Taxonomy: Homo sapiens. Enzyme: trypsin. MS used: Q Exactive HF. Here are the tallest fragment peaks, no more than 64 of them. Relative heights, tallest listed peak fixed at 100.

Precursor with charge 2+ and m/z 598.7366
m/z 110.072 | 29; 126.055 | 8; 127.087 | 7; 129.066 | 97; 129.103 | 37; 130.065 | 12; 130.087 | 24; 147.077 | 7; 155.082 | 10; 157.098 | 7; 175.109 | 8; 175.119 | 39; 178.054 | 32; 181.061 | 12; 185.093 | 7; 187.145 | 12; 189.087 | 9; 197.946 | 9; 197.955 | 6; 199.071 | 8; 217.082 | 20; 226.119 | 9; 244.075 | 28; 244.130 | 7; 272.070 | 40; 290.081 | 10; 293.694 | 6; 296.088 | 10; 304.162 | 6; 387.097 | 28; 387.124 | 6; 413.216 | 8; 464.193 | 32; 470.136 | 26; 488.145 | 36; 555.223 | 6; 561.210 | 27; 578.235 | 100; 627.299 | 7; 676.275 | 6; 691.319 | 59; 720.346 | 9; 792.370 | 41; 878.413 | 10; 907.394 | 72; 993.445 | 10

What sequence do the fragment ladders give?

The precursor ion at m/z 598.7366 carries charge 2+, so its neutral mass is 1195.459 Da.

y ladder as read from the C-terminus, with water plus a proton (19.018) as the base:
y1 175.119: +156.101 = R
y2 304.162: +129.043 = E
y3 464.193: +160.031 = C(+57.02)
y4 578.235: +114.042 = N
y5 691.319: +113.084 = L/I
y6 792.370: +101.051 = T
y7 907.394: +115.024 = D
The gap from the last y ion to the whole peptide (MH+) is 289.07, which corresponds to a gap that could be C(+57.02) + E

Combined: [gap 289.07]DTLNC(cam)ER. These steps give only the mass of each gap. I and L are not distinguished.

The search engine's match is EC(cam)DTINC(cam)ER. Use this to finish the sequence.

EC(cam) accounts for the 289.07 gap (calc. 289.073).
Whole peptide: calculated 1195.460 Da, measured 1195.459.

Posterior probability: 99%
Fragment assignments: {"y1 +R": 175.119, "y2 +E": 304.162, "y3 +C(cam)": 464.193, "y4 +N": 578.235, "y5 +I": 691.319, "y6 +T": 792.370, "y7 +D": 907.394, "b2 +EC(cam)": 290.081, "y4-NH3": 561.210, "b2-H2O": 272.070, "b3-H2O": 387.097, "b4-H2O": 488.145, "internal DT-CO": 189.087, "internal DT-H2O": 199.071, "internal DT": 217.082}